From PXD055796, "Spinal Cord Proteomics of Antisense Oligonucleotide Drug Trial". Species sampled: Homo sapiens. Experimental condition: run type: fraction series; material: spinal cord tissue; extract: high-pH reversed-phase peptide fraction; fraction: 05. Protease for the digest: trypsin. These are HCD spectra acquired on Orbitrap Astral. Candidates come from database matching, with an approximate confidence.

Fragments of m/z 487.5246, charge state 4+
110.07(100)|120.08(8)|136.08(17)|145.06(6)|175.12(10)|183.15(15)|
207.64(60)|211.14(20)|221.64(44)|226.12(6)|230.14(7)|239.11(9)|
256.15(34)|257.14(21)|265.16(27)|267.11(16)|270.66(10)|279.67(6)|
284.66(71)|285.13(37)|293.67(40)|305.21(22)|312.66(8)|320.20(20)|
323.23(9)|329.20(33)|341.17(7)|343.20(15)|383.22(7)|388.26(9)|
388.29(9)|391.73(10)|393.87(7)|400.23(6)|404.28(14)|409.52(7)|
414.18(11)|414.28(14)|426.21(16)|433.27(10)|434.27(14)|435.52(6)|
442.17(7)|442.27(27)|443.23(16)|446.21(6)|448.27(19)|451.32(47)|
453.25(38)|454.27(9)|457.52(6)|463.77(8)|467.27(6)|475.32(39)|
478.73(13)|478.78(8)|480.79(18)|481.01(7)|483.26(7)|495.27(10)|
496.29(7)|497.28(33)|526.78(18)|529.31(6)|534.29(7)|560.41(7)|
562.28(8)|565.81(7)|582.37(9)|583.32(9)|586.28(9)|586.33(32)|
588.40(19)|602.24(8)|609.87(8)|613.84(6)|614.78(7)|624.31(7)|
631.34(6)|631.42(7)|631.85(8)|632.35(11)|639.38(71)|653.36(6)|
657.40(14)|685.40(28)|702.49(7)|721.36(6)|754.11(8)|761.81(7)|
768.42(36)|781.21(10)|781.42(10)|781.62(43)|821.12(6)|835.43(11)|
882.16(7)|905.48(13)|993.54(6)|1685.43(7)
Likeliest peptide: (tmtpro)-HSGVPIFHEGMK(tmtpro)
Assignment confidence: confident, 99%
Modifications: a TMTpro tag on the N-terminus and a TMTpro tag on K12
Elemental formula: C76[13C]14H141N19[15N]4O22S
Calculated mass: 1946.0693 Da
Intensity explained: 57%
Bonds covered: 10 of 11
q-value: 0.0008
Protein match: Cysteine and histidine-rich domain-containing protein 1 (CHORDC1, Q9UHD1)
Protein positions: 179-190
Observed mass: 1946.069 Da
Termini: one end was not made by the enzyme
Order not shown by the fragments: G10-M11
Assignments:
110.07 imm H
120.08 imm F
145.06 int(SG)
183.15 int(PI-CO)
211.14 int(PI)
221.64 b1++
239.11 int(HE-CO)
256.15 b2-H2O++
257.14 int(FH-CO)
265.16 b2++
267.11 int(HE)
284.66 b3-H2O++
285.13 int(FH)
293.67 b3++
305.21 intact tag
320.20 y3++
343.20 b4++
391.73 b5++
414.18 int(FHE)
414.28 a1
442.27 b1
448.27 b6++
451.32 y1
453.25 y5++
483.26 p-NH3++++
495.27 int(PIFH)
526.78 y6++
529.31 b2
583.32 y7++
586.33 b3
624.31 int(PIFHE)
631.85 y8++
632.35 y8++ isotope
639.38 y3
657.40 a4
685.40 b4
768.42 y4
905.48 y5